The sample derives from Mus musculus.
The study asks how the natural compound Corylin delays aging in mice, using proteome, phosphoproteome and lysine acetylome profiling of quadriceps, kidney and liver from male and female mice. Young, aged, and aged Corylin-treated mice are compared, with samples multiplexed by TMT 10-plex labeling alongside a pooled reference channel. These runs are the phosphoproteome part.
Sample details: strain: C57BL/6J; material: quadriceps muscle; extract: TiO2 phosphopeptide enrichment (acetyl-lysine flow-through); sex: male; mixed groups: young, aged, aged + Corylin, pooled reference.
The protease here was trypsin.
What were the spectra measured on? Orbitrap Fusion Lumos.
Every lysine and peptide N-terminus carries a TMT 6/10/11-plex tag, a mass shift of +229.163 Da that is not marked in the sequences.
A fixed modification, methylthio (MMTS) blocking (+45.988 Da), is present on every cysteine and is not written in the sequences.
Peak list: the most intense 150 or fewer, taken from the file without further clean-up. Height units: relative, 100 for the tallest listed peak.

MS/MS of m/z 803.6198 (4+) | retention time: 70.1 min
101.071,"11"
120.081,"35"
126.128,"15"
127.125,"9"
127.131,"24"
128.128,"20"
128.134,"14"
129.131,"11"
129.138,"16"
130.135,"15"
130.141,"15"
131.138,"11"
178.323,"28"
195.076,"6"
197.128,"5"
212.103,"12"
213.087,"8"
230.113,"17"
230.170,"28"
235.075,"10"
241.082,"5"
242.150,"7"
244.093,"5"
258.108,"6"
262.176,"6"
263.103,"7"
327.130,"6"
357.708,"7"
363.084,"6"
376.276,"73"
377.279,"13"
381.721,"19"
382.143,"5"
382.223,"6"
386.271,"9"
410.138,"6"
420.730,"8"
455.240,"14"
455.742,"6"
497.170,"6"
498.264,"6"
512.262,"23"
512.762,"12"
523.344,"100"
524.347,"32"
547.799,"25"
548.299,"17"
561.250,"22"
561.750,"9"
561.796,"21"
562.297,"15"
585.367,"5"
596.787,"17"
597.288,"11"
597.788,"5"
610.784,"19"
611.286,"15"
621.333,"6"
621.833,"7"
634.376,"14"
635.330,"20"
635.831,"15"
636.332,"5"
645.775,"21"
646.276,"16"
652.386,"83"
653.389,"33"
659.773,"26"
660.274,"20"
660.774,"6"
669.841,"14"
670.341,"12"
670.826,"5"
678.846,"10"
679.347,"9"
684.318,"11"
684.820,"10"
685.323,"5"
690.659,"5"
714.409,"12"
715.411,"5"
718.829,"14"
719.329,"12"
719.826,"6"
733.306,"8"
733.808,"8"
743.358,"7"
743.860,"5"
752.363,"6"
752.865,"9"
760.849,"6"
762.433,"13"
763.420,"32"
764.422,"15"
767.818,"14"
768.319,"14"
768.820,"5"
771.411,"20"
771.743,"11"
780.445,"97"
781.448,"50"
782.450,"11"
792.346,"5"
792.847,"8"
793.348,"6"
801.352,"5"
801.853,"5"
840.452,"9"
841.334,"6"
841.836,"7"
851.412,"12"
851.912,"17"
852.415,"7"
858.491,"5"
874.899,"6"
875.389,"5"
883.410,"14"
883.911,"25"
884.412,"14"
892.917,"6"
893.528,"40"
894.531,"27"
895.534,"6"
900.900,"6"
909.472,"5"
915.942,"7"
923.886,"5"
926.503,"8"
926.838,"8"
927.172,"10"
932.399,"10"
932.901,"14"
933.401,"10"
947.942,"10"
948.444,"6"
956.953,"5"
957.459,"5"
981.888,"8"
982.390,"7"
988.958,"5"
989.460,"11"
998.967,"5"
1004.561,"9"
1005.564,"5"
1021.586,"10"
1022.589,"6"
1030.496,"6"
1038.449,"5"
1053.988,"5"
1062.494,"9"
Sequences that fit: {"RAGAEGS[+79.9663]S[+79.9663]NVFSM[+15.9949]FDQTQIQEFK": 0.99}
Mods: phosphorylation on S7, phosphorylation on S8 and oxidation on M13
Calculated mass: 3210.4500 Da
Precursor mass error: +0.0 ppm
Matched intensity: 64%
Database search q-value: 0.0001
Organism: Mus musculus
Marked peaks: 101.071 = Q immonium, 120.081 = F immonium, 126.128 = reporter ion, 127.125 = reporter ion, 127.131 = reporter ion, 128.128 = reporter ion, 128.134 = reporter ion, 129.131 = reporter ion, 129.138 = reporter ion, 130.135 = reporter ion, 130.141 = reporter ion, 131.138 = reporter ion, 212.103 = internal QT-H2O, 230.113 = internal QT, 230.170 = intact tag, 235.075 = internal SM[+15.9949], 242.150 = internal QI, 244.093 = internal DQ, 258.108 = internal QE, 262.176 = y2 2+, 263.103 = internal FD, 357.708 = b5 2+, 376.276 = y1, 377.279 = y1 iso1, 381.721 = y4-H2O 2+, 382.143 = internal FSM[+15.9949], 382.223 = y4-H2O 2+ iso1, 386.271 = b1, 410.138 = internal M[+15.9949]FD, 420.730 = b7-H3PO4 2+, 497.170 = internal SM[+15.9949]FD, 523.344 = y2, 524.347 = y2 iso1, 561.250 = b9-H3PO4 2+, 561.750 = b9-H3PO4 2+ iso1, 585.367 = b4, 610.784 = b10-H3PO4 2+, 611.286 = b10-H3PO4 2+ iso1, 634.376 = y3-H2O, 652.386 = y3, 653.389 = y3 iso1, 659.773 = b10 2+, 660.274 = b10 2+ iso1, 660.774 = b10 2+ iso2, 684.318 = b11-H3PO4 2+, 684.820 = b11-H3PO4 2+ iso1, 685.323 = b11-H3PO4 2+ iso2, 714.409 = b5, 715.411 = b5 iso1, 733.306 = b11 2+, 733.808 = b11 2+ iso1, 762.433 = y4-H2O, 763.420 = y4-NH3, 764.422 = y4-NH3 iso1, 767.818 = b12-H2O 2+, 768.319 = b12-H2O 2+ iso1, 768.820 = b12-H2O 2+ iso2, 780.445 = y4, 781.448 = y4 iso1, 782.450 = y4 iso2, 801.352 = b13-H3PO4 2+, 801.853 = b13-H3PO4 2+ iso1, 840.452 = b7-H3PO4, 841.334 = b13-H2O 2+, 841.836 = b13-H2O 2+ iso1, 893.528 = y5, 894.531 = y5 iso1, 895.534 = y5 iso2, 932.399 = b15-H3PO4 2+, 932.901 = b15-H3PO4 2+ iso1, 933.401 = b15-H3PO4 2+ iso2, 1004.561 = y6-NH3, 1005.564 = y6-NH3 iso1, 1021.586 = y6, 1022.589 = y6 iso1